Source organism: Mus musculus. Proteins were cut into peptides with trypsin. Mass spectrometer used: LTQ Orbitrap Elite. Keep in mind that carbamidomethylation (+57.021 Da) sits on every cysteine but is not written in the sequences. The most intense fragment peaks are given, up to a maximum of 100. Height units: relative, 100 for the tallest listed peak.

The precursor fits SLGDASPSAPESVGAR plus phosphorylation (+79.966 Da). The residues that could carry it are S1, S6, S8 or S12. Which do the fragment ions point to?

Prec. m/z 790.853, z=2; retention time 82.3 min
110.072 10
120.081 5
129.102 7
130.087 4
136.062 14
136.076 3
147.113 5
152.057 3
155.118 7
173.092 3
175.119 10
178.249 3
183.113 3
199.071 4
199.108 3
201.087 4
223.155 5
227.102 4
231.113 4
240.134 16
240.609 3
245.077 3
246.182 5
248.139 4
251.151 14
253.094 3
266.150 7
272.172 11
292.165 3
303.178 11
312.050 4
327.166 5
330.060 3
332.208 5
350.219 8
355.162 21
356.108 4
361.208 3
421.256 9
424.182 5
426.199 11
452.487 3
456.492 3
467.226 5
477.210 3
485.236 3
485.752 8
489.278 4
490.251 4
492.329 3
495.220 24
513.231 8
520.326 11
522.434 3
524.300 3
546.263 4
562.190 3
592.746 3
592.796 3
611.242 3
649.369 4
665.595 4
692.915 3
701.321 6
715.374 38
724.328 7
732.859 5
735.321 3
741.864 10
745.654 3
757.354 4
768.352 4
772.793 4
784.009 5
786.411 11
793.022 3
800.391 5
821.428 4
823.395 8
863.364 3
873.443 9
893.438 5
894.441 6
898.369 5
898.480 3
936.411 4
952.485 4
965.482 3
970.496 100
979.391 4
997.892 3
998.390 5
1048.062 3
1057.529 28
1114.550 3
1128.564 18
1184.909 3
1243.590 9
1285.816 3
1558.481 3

Site = S1; peptide = S[Phospho]LGDASPSAPESVGAR. y(11) at 1057.529, y(12) at 1128.564 and y(13) at 1243.590 can be explained by S1 but not by S6. The evidence from y(10) at 970.496, y(11) at 1057.529 and y(12) at 1128.564 fits S1 and not S8. S1 fits y(7) at 715.374, y(10) at 970.496 and y(11) at 1057.529; the alternative, S12, fails to.

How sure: 99%
Peak annotations: 175.12 is y(1), 303.18 is y(3), 489.28 is y(5), 715.37 is y(7), 786.41 is y(8), 873.44 is y(9), 970.50 is y(10), 485.75 is y(10)^2, 1057.53 is y(11), 1128.56 is y(12), 1243.59 is y(13), 952.49 is y(10)-H2O, 183.11 is b(2)-H3PO4, 240.13 is b(3)-H3PO4, 355.16 is b(4)-H3PO4, 426.20 is b(5)-H3PO4, 513.23 is b(6)-H3PO4, 768.35 is b(9)-H3PO4, 253.09 is a(2), 741.86 is p-H3PO4^2, 199.11 is int(PE-CO), 227.10 is int(PE)